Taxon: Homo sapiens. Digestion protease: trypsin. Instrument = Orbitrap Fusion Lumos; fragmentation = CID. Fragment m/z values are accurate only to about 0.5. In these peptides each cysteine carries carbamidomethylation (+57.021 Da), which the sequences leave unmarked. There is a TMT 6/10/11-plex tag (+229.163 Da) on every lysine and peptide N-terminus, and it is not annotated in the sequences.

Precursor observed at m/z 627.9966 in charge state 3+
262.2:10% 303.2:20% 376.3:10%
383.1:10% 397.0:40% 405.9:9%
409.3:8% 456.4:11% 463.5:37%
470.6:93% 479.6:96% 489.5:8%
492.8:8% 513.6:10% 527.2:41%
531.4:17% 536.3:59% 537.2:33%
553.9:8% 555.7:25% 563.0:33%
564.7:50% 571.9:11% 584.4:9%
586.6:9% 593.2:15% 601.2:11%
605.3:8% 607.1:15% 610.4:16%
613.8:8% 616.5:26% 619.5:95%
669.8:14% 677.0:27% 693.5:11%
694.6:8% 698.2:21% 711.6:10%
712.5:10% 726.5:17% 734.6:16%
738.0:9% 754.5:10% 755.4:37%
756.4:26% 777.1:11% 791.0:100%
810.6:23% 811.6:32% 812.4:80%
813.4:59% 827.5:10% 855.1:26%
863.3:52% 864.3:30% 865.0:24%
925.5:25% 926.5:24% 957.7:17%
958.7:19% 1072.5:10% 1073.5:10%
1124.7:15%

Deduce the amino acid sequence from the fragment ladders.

The precursor appears at m/z 627.9966 with charge 3+; its neutral mass is 1880.968 Da.

y series, read from the C-terminus, starting from water plus a proton (19.018):
y2 262.2: +243.2 = a gap (could be D + Q, or E + N, or G + W, or R + S, in either order)
y3 409.3: +147.1 = F
y5 698.2: +288.9 = a gap (could be C(+57.02) + E, in either order)
y6 755.4: +57.2 = G
y7 812.4: +57.0 = G
y8 925.5: +113.1 = L/I
y9 1072.5: +147.0 = possibly F, or M(+15.99)
Step from the last y ion to MH+: 809.5 = a gap that this step does not resolve

Beginning at a proton (1.007), read the b ions from the N-terminus:
b2 456.4: +455.4 = a gap (could be E + P, or L/I + L/I, after taking off the terminal +229.16, in either order)
b3 513.6: +57.2 = G
b4 610.4: +96.8 = P
b5 711.6: +101.2 = T
b6 810.6: +99.0 = V
b7 957.7: +147.1 = possibly F, or M(+15.99)

Sequence with mass gaps: [gap 455.4]GPTV[gap 147.1]LGG[gap 288.9]F[gap 243.2]. Leu and Ile weigh the same, so both are written L.

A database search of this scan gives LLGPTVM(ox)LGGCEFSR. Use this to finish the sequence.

Gap 455.4 -> (tmt)-LL (455.331)
Gap 147.1 -> M(ox) (147.035)
Gap 288.9 -> C(cam)E (289.073)
Gap 243.2 -> SR (243.133)
Total: 1880.969 Da calculated, 1880.968 Da from the precursor.

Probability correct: 0.99
Interpreted peaks: y2 = 262.2 | y3 = 409.3 | y5 = 698.2 | y6 = 755.4 | y7 = 812.4 | y8 = 925.5 | y8++ = 463.5 | y9 = 1072.5 | y10++ = 586.6 | b2 = 456.4 | b3 = 513.6 | b4 = 610.4 | b5 = 711.6 | b6 = 810.6 | b7 = 957.7 | b7++ = 479.6 | b8++ = 536.3 | b9++ = 564.7 | b10++ = 593.2 | b5-H2O = 693.5 | b7-H2O++ = 470.6